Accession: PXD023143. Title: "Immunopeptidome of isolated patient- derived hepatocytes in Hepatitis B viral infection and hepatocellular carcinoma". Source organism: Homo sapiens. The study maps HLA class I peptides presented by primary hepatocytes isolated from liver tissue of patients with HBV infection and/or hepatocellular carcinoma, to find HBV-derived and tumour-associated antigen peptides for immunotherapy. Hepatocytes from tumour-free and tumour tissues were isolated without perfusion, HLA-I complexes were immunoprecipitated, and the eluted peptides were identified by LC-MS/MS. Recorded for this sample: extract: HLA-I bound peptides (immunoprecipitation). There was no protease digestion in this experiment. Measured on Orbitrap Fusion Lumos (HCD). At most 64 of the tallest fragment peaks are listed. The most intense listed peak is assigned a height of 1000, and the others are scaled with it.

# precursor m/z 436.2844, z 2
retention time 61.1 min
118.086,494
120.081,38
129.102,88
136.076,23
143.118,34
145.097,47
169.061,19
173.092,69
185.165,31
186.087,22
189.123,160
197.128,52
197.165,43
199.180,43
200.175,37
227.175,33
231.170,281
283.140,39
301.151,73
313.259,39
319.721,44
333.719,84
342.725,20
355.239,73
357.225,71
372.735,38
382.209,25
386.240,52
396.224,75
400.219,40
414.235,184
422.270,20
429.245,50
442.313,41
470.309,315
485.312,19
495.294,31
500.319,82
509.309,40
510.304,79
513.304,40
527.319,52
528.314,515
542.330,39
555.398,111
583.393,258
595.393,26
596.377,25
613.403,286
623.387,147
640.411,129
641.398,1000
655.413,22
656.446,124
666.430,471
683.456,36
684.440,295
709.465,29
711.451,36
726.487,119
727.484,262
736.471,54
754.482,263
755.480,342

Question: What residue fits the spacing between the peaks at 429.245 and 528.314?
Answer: The two peaks differ by 99.069; this matches valine (V), residue mass 99.068.

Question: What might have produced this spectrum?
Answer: KVGGSVLLV
Probability correct: 0.99

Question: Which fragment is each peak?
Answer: 118.086 = y1 | 200.175 = a2 | 231.170 = y2 | 301.151 = VGGS internal | 429.245 = b5 | 500.319 = a6 | 510.304 = b6-H2O | 528.314 = b6 | 613.403 = a7 | 623.387 = b7-H2O | 641.398 = b7 | 726.487 = a8 | 736.471 = b8-H2O | 754.482 = b8

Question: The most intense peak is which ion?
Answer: The peak at m/z 641.398 belongs to b7, i.e. the first 7 residues (KVGGSVL), charge 1+.